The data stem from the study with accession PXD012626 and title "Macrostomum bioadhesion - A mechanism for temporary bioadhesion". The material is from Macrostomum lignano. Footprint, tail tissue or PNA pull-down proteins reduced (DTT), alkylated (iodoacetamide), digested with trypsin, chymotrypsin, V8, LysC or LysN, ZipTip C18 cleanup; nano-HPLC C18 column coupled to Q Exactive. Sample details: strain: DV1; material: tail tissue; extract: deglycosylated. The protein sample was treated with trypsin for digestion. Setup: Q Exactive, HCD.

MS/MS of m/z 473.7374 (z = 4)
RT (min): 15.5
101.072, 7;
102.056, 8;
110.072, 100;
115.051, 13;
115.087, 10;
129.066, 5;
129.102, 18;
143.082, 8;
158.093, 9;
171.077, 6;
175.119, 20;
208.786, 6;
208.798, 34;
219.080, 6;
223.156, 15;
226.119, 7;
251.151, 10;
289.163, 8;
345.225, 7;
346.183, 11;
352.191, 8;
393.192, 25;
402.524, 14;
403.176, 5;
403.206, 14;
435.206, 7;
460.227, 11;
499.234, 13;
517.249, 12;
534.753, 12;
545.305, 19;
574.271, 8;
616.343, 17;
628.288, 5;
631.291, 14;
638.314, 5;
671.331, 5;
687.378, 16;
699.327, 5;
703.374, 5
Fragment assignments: 175.12 is y1, 345.23 is y3, 545.31 is y5, 616.34 is y6, 687.38 is y7, 638.31 is y12^2, 251.15 is b2, 435.21 is b7^2, 499.23 is b8^2, 534.75 is b9^2, 402.52 is b10^3, 158.09 is y1-NH3, 223.16 is a2, 115.09 is internal AA-CO, 143.08 is internal AA, 101.07 is immonium Q, 102.06 is immonium E, 110.07 is immonium H
Peptide candidates:
  HITHQHDQAHAAAEAVR (99%)
Modified residues: none
Monoisotopic mass: 1890.9197 Da
Precursor error: +0.4 ppm
Order not fixed by the main ion series: H1-I2, T3-Q5, H6-D7, A13-E14, A15-V16